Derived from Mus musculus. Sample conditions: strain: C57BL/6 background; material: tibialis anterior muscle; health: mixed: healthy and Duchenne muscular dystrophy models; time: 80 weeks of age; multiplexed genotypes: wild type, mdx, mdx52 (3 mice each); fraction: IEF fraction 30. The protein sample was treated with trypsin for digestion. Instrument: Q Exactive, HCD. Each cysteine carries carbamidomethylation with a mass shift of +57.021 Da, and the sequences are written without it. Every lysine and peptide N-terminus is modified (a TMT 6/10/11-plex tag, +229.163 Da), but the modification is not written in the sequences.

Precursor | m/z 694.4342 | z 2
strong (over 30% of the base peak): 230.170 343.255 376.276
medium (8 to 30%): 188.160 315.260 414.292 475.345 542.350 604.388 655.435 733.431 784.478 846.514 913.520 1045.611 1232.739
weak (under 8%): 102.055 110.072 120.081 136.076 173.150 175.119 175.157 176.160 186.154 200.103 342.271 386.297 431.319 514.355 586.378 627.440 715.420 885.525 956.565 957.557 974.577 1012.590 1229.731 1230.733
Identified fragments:
m/z 230.170: intact tag
m/z 376.276: y1
m/z 343.255: b1
m/z 315.260: a1
m/z 542.350: b3
m/z 414.292: b2
m/z 475.345: y2
m/z 913.520: b6
m/z 604.388: y3
m/z 1045.611: y7
m/z 733.431: y4
m/z 655.435: b4
m/z 784.478: b5
m/z 846.514: y5
m/z 514.355: a3
m/z 1012.590: b7
m/z 974.577: y6
m/z 386.297: a2
m/z 885.525: a6
m/z 102.055: imm. E
m/z 586.378: y3-H2O
m/z 715.420: y4-H2O
m/z 956.565: y6-H2O
m/z 200.103: int(AQ)
m/z 627.440: a4
Suggested sequence: IAQLEEVK
Reliability: near certain
Theoretical neutral mass: 1386.8488 Da
Matched intensity: 84%
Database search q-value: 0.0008
Source protein: ATP synthase peripheral stalk subunit b, mitochondrial (Atp5pb, Q9CQQ7)
Organism: Mus musculus
Residues the ladder does not order: none